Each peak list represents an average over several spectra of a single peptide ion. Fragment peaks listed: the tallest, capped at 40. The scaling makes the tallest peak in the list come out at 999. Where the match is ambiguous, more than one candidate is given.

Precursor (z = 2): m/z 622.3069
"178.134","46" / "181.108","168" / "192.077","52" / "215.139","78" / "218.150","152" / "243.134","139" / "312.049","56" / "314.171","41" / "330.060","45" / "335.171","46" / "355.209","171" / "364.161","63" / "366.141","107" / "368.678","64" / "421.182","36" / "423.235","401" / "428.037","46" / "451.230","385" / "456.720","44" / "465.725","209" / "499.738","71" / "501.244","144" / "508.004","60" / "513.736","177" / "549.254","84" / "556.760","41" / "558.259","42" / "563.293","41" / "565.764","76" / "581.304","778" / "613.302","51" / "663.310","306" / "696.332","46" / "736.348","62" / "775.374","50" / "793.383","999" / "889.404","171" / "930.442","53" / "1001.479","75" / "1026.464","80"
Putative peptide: IEAHPDPEHAK (prob. 0.99)
PTMs: none; Bond coverage: 9 of 10; Residues whose order the peaks leave open: P7-E8
Fragment assignments:
ion	m/z
a2	215.139
y2	218.150
b2	243.134
b3	314.171
y3	355.209
internal PEH	364.161
internal AHPD	421.182
a4	423.235
b4	451.230
y8-H2O++	456.720
y8++	465.725
y9++	501.244
b9++	513.736
b10++	549.254
y10-H2O++	556.760
y5-H2O	563.293
y10++	565.764
y5	581.304
p-H2O++	613.302
b6	663.310
y6	696.332
y7-H2O	775.374
y7	793.383
b8	889.404
y8	930.442
y9	1001.479
b9	1026.464

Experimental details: The sample originates from Escherichia coli. Dissociation method: HCD.